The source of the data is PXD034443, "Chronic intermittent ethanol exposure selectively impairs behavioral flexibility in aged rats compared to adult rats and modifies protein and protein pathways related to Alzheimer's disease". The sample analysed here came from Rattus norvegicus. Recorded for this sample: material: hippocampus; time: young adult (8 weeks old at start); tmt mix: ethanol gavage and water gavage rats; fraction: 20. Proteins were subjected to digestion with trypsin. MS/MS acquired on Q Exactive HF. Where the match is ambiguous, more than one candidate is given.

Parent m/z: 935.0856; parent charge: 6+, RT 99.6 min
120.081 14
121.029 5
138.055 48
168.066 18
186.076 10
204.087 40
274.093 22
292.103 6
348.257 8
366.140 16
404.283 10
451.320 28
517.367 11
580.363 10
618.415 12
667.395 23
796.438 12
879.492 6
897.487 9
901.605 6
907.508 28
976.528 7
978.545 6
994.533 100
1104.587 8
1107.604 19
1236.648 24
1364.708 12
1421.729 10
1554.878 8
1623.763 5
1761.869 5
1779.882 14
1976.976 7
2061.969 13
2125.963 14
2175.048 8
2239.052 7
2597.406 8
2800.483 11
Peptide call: [TMTpro]-AVISLLN[Glycan:HexNAc5Hex6Fuc1NeuAc3]ETMNEAPEETK[TMTpro] via the M+1 peak (prob. 90%)
Chemical formula: C215[13C]14H377N31[15N]4O121S
Monoisotopic mass: 5603.4495 Da
Share of listed intensity explained: 41%
Cleavages seen: 4 of 17
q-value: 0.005
Measured neutral mass: 5604.470 Da (M+1 peak)
Peak identities: 138.055: ox HexNAc fragment, 168.066: ox HexNAc-2H2O, 186.076: ox HexNAc-H2O, 204.087: ox HexNAc, 274.093: ox NeuAc-H2O, 292.103: ox NeuAc, 348.257: a1, 366.140: ox HexHexNAc, 451.320: y1, 901.605: b6, 907.508: y5, 978.545: y6, 2597.406: Y0, 2800.483: Y1